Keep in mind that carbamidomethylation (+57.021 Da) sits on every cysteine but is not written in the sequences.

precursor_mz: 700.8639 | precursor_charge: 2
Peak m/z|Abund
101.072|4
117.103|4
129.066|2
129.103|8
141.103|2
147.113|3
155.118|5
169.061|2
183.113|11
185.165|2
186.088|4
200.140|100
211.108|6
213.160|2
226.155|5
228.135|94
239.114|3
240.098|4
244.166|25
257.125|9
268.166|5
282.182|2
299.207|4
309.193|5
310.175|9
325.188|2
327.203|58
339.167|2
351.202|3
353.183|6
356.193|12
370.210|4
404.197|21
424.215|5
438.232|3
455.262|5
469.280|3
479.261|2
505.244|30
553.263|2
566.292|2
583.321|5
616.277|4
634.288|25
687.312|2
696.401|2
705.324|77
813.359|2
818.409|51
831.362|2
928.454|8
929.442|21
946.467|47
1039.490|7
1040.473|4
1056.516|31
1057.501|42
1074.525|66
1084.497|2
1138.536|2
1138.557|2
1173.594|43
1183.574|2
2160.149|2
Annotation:
a2	200.140
b2	228.135
y6	705.324
y9	1074.525
b3	327.203
y7	818.409
y8	946.467
y10	1173.594
y9-NH3	1057.501
y9-H2O	1056.516
y4	505.244
y2	244.166
y5	634.288
y8-NH3	929.442
y3	404.197
VQQ internal	356.193
QQ internal	257.125
b3-NH3	310.175
y8-H2O	928.454
y1-H2O	129.103
b2-NH3	211.108
b5	583.321
b3-H2O	309.193
y2-H2O	226.155
b4	455.262
immonium Q	101.072
y5-H2O	616.277
QQI internal	370.210
a3	299.207
y1	147.113
LVQQ internal	469.280
b4-NH3	438.232
b5-NH3	566.292
LV-CO internal	185.165
b6	696.401
y6-H2O	687.312
LV internal	213.160
Call: NLVQQIAETCPK, probability 0.99
Mods: only the fixed ones | Matched intensity: 90% | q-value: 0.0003 | Protein: Malate dehydrogenase (mdh, A0A7H8UCD5) | Taxon: Enterobacter cloacae | Order not shown by the fragments: N1-L2

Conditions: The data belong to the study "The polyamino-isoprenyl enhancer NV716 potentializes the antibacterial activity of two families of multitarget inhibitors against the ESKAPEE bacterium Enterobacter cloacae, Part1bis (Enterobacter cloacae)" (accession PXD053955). Organism of origin: Enterobacter cloacae. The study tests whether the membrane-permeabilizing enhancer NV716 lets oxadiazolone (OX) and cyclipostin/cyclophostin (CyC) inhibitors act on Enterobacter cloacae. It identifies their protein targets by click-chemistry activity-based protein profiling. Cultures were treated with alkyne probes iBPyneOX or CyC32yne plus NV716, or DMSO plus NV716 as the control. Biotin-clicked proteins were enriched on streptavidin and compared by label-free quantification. The protein sample was treated with trypsin for digestion. The measurements were made on Q Exactive Plus. Where isotope peaks gave a fragment's charge, it was converted to its singly charged m/z.